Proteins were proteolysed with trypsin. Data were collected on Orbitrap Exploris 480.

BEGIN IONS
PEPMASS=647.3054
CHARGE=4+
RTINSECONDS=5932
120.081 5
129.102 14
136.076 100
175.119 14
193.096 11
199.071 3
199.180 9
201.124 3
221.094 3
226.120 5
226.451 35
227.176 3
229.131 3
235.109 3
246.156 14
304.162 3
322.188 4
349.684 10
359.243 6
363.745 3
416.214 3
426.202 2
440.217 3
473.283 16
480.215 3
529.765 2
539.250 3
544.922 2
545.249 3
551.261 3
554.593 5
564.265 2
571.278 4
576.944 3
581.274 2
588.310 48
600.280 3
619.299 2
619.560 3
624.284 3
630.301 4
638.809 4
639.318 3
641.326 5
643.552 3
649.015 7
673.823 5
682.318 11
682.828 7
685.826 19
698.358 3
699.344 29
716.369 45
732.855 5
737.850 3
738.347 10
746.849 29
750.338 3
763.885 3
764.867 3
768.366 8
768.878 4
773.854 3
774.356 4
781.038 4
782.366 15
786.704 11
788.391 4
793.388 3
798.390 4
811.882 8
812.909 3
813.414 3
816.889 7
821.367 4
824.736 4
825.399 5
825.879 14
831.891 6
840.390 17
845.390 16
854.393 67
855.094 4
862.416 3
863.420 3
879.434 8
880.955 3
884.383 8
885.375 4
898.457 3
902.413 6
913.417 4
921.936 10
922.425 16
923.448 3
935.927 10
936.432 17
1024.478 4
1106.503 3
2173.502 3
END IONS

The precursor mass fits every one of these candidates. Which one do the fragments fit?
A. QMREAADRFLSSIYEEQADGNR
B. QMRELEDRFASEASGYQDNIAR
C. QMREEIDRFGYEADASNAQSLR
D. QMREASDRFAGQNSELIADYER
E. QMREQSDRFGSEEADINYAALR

Answer: B

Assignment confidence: 0.99
Annotated peaks: 120.08 = F immonium, 136.08 = Y immonium, 175.12 = y(1), 193.10 = internal-GY-CO, 221.09 = internal-GY, 229.13 = y(2)-NH3, 246.16 = y(2), 349.68 = y(6)-H2O++, 359.24 = y(3), 416.21 = b(3), 426.20 = b(10)+++, 440.22 = y(7)++, 473.28 = y(4), 529.77 = b(8)++, 539.25 = y(10)-NH3++, 545.25 = b(4), 571.28 = y(5)-NH3, 588.31 = y(5), 624.28 = b(16)+++, 630.30 = b(10)-NH3++, 638.81 = b(10)++, 682.32 = b(11)++, 698.36 = y(6)-H2O, 699.34 = y(6)-NH3, 716.37 = y(6), 737.85 = b(12)-H2O++, 746.85 = b(12)++, 764.87 = y(14)++, 773.85 = b(13)-NH3++, 774.36 = b(13)-NH3++ isotope, 782.37 = b(13)++, 825.88 = b(14)++, 845.39 = b(15)-H2O++, 854.39 = b(15)++, 862.42 = y(7)-NH3, 879.43 = y(7), 884.38 = b(7)-H2O, 885.38 = b(7)-NH3, 902.41 = b(7), 935.93 = b(16)++, 936.43 = b(16)++ isotope